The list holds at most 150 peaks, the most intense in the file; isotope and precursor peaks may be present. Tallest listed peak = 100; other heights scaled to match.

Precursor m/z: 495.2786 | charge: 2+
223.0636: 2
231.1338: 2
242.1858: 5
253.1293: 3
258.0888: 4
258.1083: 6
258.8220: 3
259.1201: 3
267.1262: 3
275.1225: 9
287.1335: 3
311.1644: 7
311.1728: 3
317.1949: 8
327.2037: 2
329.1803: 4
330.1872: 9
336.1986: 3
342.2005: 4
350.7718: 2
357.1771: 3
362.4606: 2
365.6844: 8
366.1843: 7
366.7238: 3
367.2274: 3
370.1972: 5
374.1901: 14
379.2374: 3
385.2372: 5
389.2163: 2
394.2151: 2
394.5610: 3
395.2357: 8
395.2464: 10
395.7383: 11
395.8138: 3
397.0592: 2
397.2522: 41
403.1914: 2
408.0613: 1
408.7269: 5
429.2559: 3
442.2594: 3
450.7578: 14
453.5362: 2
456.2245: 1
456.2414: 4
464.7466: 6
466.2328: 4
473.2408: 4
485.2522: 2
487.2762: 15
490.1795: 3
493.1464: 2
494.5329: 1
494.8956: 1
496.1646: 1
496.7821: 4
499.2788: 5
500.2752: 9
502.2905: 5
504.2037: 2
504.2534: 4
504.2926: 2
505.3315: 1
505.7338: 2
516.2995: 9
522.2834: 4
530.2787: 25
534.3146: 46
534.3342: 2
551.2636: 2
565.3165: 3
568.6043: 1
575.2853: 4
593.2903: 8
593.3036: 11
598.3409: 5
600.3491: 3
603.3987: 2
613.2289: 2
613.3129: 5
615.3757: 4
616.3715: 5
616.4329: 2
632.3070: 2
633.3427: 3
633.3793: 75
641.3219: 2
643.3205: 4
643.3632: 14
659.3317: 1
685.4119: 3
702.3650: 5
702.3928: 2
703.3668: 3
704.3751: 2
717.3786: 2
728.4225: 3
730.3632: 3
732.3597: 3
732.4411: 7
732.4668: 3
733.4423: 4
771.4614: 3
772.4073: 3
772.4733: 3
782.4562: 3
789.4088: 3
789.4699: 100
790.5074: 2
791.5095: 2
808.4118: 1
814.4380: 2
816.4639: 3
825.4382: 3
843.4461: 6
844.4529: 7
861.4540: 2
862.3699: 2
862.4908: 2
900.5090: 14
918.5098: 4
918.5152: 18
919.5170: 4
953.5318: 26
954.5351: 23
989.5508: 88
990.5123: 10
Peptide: AEGVVHHLK [99%]
Mods: none
Molecular formula: C44H72N14O12
Calculated mass: 988.5454 Da
Precursor mass error: -2.8 ppm
Explained intensity: 58%
Cleavages seen: 8 of 8
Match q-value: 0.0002
Protein match: UDP-N-acetylmuramoyl-L-alanyl-D-glutamate--2,6-diaminopimelate ligase (murE, Q9A595)
Taxon: Caulobacter vibrioides
Measured neutral mass: 988.543 Da
Specificity: one end was not made by the enzyme
Order not fixed by the main ion series: none
Ion assignments: 242.1858 y2-H2O+; 258.1083 b3+; 275.1225 HH internal; 317.1949 y5++; 329.1803 a4+; 357.1771 b4+; 365.6844 b7++; 366.1843 b7++ isotope; 366.7238 y6++; 374.1901 VHH internal; 395.2357 y7++; 397.2522 y3+; 450.7578 y8-H2O++; 456.2414 b5+; 487.2762 VHHL internal; 516.2995 y4-H2O+; 534.3146 y4+; 575.2853 b6-H2O+; 593.3036 b6+; 633.3793 y5+; 702.3650 a7+; 703.3668 a7+ isotope; 704.3751 a7+ 2nd isotope; 730.3632 b7+; 732.4411 y6+; 733.4423 y6+ isotope; 789.4699 y7+; 825.4382 b8-H2O+; 843.4461 b8+; 900.5090 y8-H2O+; 918.5152 y8+; 919.5170 y8+ isotope; 989.5508 precursor+

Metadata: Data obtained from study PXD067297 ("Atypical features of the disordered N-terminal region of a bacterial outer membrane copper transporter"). The sample analysed here came from Caulobacter vibrioides NA1000. Conditions of this sample: strain: NA1000; medium: PYE. Protease: trypsin. Data acquired on timsTOF Pro.